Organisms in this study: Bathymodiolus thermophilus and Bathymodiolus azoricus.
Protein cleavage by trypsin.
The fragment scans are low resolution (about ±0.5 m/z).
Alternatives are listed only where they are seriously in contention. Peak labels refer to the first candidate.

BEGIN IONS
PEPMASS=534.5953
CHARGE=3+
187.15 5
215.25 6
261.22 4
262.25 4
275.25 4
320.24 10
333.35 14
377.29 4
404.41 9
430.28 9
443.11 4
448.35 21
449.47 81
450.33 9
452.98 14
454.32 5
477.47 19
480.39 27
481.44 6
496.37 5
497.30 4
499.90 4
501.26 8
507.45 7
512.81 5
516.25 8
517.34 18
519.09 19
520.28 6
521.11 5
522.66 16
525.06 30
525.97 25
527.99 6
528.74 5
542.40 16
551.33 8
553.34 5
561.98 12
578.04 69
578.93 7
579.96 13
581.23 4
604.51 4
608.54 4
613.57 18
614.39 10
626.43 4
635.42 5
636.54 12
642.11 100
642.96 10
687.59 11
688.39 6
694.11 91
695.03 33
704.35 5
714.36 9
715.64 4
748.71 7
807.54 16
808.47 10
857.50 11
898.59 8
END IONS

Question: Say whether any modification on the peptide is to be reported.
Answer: No.

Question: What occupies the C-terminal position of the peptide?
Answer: Arginine [R].

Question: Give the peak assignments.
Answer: 333.35 [y3 +ASR]; 480.39 [y4 +F]; 551.33 [y5 +A]; 898.59 [y8 +PSY]; 449.47 [y8 2+]; 542.40 [y10 2+ +GK]; 578.04 [y11 2+ +A]; 613.57 [y12 2+ +A]; 642.11 [y13 2+ +G]; 715.64 [y14 2+ +F]; 477.47 [y14 3+]; 320.24 [b3 +DGF]; 377.29 [b4 +G]; 448.35 [b5 +A]; 704.35 [b8 +AGK]; 561.98 [b12 2+]; 635.42 [b13 2+ +F]; 430.28 [b5-H2O]; 501.26 [b6-H2O]; 517.34 [b11-H2O 2+]; 714.36 [y6 or b15 2+]; 481.44 [y4 M+1]

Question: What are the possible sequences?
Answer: DGFGAAGKPSYAFASR - 0.99

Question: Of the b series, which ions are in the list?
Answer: b3, b4, b5, b8, b12 and b13.

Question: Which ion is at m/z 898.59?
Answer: What appears at m/z 898.59 is y8, namely the last 8 residues (PSYAFASR), charge 1+.

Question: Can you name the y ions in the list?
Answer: y3, y4, y5, y8, y10, y11, y12, y13 and y14.

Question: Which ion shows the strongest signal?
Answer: m/z 642.11 corresponds to y13 2+, i.e. the last 13 residues (GAAGKPSYAFASR), charge 2+.